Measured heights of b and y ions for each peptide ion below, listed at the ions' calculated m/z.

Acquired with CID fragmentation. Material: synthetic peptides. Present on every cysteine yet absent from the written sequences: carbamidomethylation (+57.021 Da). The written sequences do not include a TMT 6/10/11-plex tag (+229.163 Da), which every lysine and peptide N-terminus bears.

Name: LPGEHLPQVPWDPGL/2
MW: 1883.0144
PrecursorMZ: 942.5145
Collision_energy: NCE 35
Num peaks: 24
286.176 3 y3
343.254 3 b1
401.203 3 y4
551.316 4 b8^2+
587.282 3 y5
600.851 19 b9^2+
626.371 3 b4
649.377 1 b10^2+
684.335 28 y6
742.417 3 b11^2+
763.430 7 b5
783.404 3 y7
799.930 100 b12^2+
848.456 4 b13^2+
876.514 45 b6
911.462 5 y8
973.567 1 b7
1008.515 12 y9
1101.625 6 b8
1121.599 2 y10
1200.694 52 b9
1483.826 1 b11
1541.775 3 y14
1598.853 4 b12

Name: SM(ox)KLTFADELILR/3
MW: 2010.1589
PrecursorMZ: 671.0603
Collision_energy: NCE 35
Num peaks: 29
288.203 3 y2
317.202 4 b1
379.724 6 y6^2+
401.287 2 y3
411.251 4 b3^2+
415.243 1 y7^2+
464.238 4 b2
467.793 8 b4^2+
514.371 28 y4
518.317 15 b5^2+
591.852 7 b6^2+
595.843 8 y10^2+
627.370 12 b7^2+
643.414 100 y5
684.883 43 b8^2+
749.405 41 b9^2+
758.441 9 y6
774.472 44 y11^2+
805.947 41 b10^2+
821.496 1 b3
829.478 13 y7
847.989 3 y12^2+
862.489 32 b11^2+
919.031 20 b12^2+
934.580 1 b4
976.546 15 y8
1077.594 8 y9
1182.696 3 b6
1190.678 3 y10

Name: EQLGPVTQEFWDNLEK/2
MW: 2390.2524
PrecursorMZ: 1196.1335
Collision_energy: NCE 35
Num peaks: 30
359.213 50 b1
376.276 40 y1
487.271 40 b2
505.318 5 y2
600.355 30 b3
618.402 15 y3
655.335 5 y8^2+
657.377 65 b4
732.445 95 y4
769.888 5 y10^2+
847.472 25 y5
853.498 100 b6
896.459 5 y13^2+
954.546 35 b7
1017.031 20 y15^2+
1033.552 40 y6
1082.604 35 b8
1180.620 75 y7
1211.647 30 b9
1309.663 30 y8
1358.715 75 b10
1437.721 30 y9
1538.769 25 y10
1544.795 30 b11
1659.822 90 b12
1734.890 35 y12
1773.865 25 b13
1791.911 75 y13
1886.949 30 b14
1904.996 5 y14

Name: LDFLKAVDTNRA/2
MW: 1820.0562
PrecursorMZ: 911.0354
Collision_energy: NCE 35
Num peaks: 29
343.254 6 b1
360.199 2 y3
458.281 31 b2
461.247 66 y4
552.322 2 y8^2+
573.868 5 b6^2+
576.274 10 y5
605.350 8 b3
608.864 3 y9^2+
623.402 3 b7^2+
675.342 6 y6
680.916 20 b8^2+
682.398 89 y10^2+
718.434 7 b4
731.440 6 b9^2+
739.912 14 y11^2+
746.379 16 y7
788.461 9 b10^2+
866.512 35 b11^2+
1075.692 18 b5
1103.637 12 y8
1146.729 11 b6
1216.721 7 y9
1245.797 11 b7
1360.824 100 b8
1363.790 28 y10
1461.872 4 b9
1478.816 12 y11
1575.915 3 b10

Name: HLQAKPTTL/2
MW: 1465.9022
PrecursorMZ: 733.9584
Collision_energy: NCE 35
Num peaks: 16
367.229 27 b1
431.250 6 y4
480.313 21 b2
494.305 1 y7^2+
518.837 100 b5^2+
550.847 1 y8^2+
567.363 3 b6^2+
608.372 27 b3
617.887 20 b7^2+
668.411 36 b8^2+
679.409 16 b4
788.508 17 y5
859.545 23 y6
987.604 33 y7
1036.667 17 b5
1100.688 34 y8

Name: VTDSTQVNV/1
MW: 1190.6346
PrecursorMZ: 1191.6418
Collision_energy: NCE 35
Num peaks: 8
430.286 4 b2
545.313 46 b3
632.345 11 b4
733.393 15 b5
861.452 75 b6
863.411 2 y8
960.520 100 b7
1074.563 54 b8